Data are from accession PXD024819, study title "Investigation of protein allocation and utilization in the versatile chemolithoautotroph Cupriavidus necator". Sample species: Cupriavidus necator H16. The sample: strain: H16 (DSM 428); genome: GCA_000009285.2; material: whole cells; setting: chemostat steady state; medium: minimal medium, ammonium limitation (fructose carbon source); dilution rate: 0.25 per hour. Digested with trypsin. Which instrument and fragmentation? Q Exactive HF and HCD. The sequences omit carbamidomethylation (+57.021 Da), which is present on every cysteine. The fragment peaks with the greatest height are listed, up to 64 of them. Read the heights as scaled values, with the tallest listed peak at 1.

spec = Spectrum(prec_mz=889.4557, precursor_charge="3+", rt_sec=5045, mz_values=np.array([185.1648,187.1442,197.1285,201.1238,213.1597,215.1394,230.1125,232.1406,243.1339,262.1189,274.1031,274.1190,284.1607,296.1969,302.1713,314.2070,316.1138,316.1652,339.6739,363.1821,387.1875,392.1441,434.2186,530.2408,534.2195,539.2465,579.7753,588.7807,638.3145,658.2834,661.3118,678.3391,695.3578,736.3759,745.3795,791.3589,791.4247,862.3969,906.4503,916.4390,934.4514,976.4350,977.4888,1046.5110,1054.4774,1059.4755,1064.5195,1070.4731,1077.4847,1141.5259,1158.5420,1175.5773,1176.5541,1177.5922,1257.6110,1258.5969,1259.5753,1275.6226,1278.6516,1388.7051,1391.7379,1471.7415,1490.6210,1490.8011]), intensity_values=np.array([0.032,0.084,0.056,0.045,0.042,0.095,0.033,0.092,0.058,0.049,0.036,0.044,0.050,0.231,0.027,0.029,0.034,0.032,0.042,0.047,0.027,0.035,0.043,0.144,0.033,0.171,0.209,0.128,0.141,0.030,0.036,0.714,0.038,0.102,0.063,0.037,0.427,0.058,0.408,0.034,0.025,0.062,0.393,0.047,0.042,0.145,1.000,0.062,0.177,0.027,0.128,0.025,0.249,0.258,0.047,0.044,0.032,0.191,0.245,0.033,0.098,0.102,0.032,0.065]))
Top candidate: FN[+0.9840]EAASGLANTVVLTISADLPFAMGR
Confidence: 70%
Alternative assignments: none in contention
Peak assignments: int(VL-CO) = 185.1648, int(LT-CO) = 187.1442, int(LT-H2O) = 197.1285, int(TV) = 201.1238, int(VL) = 213.1597, int(LT) = 215.1394, int(AAS) = 230.1125, y2 = 232.1406, int(SAD) = 274.1031, int(TIS-H2O) = 284.1607, int(VLT-H2O) = 296.1969, int(TIS) = 302.1713, int(VLT) = 314.2070, int(N[+0.9840]EA) = 316.1138, int(PFA) = 316.1652, y6++ = 339.6739, y3 = 363.1821, int(ISAD) = 387.1875, b3 = 392.1441, y4 = 434.2186, b5 = 534.2195, y6-NH3 = 661.3118, y6 = 678.3391, b8 = 791.3589, y7 = 791.4247, b9 = 862.3969, y8 = 906.4503, b10 = 976.4350, y9 = 977.4888, y10-H2O = 1046.5110, b11-H2O = 1059.4755, y10 = 1064.5195, b11 = 1077.4847, b12-H2O = 1158.5420, b12 = 1176.5541, b13-H2O = 1257.6110, b13-NH3 = 1258.5969, b13 = 1275.6226, y12 = 1278.6516, b14 = 1388.7051, y13 = 1391.7379, b15-H2O = 1471.7415, y14 = 1490.8011